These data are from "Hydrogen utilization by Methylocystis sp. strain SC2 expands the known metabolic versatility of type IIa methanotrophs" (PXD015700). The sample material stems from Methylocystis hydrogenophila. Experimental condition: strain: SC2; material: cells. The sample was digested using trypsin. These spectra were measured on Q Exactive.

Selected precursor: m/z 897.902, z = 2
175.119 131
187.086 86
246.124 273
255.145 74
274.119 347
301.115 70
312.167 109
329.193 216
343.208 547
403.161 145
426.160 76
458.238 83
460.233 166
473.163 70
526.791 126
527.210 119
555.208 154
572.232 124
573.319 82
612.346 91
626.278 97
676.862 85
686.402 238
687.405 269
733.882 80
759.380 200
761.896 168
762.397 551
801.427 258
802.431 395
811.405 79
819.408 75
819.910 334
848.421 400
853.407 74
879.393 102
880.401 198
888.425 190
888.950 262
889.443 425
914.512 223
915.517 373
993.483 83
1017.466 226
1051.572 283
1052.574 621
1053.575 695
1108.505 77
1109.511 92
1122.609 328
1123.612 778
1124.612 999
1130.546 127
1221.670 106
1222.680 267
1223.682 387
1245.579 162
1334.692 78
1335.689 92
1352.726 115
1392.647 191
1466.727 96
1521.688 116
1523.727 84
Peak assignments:
- y1, 175.119
- a2, 246.124
- b2, 274.119
- y3, 343.208
- b3, 403.161
- y4, 458.238
- y7, 759.380
- y8, 888.425
- y9, 1017.466
- y10, 1130.546
- y11, 1245.579
- y12, 1392.647
- y13, 1521.688
Putative peptide: SWEFDIEEGMLDPAR - tentative; else SWEFDLEEGMLDPAR - tentative
The sequence fits with Ile and with Leu.
Neutral mass: 1793.789 Da